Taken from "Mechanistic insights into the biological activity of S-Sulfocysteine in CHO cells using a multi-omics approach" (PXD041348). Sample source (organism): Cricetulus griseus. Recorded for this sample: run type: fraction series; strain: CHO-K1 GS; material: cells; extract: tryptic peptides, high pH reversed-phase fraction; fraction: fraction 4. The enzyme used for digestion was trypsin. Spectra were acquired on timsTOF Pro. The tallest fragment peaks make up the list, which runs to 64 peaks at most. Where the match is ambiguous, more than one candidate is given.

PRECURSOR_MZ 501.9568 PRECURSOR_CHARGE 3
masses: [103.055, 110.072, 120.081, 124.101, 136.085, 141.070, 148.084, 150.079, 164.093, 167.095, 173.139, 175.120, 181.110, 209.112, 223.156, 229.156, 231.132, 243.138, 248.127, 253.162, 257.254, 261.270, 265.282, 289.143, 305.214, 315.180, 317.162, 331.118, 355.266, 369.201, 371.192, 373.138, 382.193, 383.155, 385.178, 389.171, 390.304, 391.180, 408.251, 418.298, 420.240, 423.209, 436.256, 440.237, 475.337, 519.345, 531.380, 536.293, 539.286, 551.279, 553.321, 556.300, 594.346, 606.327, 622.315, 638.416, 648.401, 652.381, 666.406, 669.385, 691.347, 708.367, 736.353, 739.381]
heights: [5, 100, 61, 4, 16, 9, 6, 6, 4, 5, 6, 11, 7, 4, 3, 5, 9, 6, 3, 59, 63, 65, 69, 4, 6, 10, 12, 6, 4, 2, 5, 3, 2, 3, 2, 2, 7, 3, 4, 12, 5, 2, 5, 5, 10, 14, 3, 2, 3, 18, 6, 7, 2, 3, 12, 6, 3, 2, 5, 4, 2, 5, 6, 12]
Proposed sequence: [TMTpro]-LTFVGELAHGR
Est. probability: 99%
Bond coverage: 8 of 10
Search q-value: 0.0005
Measured neutral mass: 1502.849 Da
Stretches of unproven order: G5-E6, H9-G10
Fragment assignments:
110.072	immonium H
120.081	immonium F
519.345	b2
418.298	b1
739.381	y7
175.120	y1
390.304	a1
305.214	whole tag
553.321	y5
638.416	a3
440.237	y4
371.192	internal GELA
666.406	b3
648.401	b3-H2O
536.293	y5-NH3
423.209	y4-NH3
369.201	y3